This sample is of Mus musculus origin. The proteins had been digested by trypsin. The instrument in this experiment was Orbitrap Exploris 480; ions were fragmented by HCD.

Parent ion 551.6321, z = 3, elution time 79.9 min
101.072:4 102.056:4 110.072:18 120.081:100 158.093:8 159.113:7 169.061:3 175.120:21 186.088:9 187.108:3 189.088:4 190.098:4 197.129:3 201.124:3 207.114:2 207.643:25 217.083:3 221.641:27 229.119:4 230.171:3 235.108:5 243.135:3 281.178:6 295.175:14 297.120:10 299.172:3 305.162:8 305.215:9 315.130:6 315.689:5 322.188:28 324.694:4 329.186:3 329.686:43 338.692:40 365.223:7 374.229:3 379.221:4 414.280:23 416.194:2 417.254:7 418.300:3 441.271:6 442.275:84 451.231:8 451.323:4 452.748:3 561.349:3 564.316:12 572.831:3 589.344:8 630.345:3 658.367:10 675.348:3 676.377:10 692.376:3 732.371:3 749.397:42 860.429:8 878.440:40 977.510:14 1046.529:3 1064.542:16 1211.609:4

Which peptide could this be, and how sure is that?
[TMTpro]-HFSVEGQLEFR (prob. 0.99)

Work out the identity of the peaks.
120.081	Imm-F
442.275	b1
329.686	b3-H2O^2+
749.397	y6
878.440	y7
338.692	b3^2+
322.188	y2
221.641	b1^2+
414.280	a1
175.120	y1
110.072	Imm-H
1064.542	y9
295.175	b2^2+
977.510	y8
564.316	y4
676.377	b3
658.367	b3-H2O
297.120	internal-EGQ-H2O
305.215	tag ion
186.088	internal-GQ
158.093	y1-NH3
589.344	b2
860.429	y7-H2O
451.231	y3
305.162	y2-NH3
159.113	internal-SV-CO
315.130	internal-EGQ
235.108	internal-FS
102.056	Imm-E
101.072	Imm-Q
229.119	internal-VE
1211.609	y10
379.221	b4-H2O^2+
692.376	y5
561.349	a2
732.371	y6-NH3
187.108	internal-SV
299.172	internal-GQL
1046.529	y9-H2O
675.348	y5-NH3
201.124	internal-VE-CO
243.135	internal-LE
452.748	b5^2+
207.114	internal-FS-CO